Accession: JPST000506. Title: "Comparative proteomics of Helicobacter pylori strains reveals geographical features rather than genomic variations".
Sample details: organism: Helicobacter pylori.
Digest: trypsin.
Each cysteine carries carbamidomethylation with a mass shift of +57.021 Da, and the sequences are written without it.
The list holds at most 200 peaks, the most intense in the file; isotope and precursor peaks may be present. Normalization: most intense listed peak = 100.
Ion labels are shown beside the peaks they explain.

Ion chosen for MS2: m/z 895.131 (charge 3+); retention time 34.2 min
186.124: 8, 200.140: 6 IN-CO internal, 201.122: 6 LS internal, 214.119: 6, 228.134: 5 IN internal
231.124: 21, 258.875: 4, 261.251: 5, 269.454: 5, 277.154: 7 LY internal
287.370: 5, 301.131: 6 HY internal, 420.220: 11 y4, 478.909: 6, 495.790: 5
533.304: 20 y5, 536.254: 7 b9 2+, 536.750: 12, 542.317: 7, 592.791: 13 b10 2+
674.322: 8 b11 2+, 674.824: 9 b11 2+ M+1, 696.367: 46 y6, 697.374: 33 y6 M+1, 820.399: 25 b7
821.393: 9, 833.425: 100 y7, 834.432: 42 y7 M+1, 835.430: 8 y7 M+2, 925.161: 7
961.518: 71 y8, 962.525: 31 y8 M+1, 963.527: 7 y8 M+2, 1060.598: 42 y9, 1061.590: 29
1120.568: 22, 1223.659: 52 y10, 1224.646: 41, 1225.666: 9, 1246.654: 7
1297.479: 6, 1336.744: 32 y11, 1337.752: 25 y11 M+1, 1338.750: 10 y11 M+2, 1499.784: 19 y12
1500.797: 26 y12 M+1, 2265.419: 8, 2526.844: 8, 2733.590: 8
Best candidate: RYEGINSHNLYLYVKHYLSSAR - near certain
Elemental formula: C122H183N35O34
Monoisotopic mass: 2682.3667 Da
Share of listed intensity explained: 74%
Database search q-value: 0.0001
Protein: Large ribosomal subunit protein uL4 (rplD, Q9ZJR5)
Location: 22-43
Protein's organism: Helicobacter pylori
Measured neutral mass: 2682.371 Da
Order taken from the database: R1-S7, H8-N9, S19-R22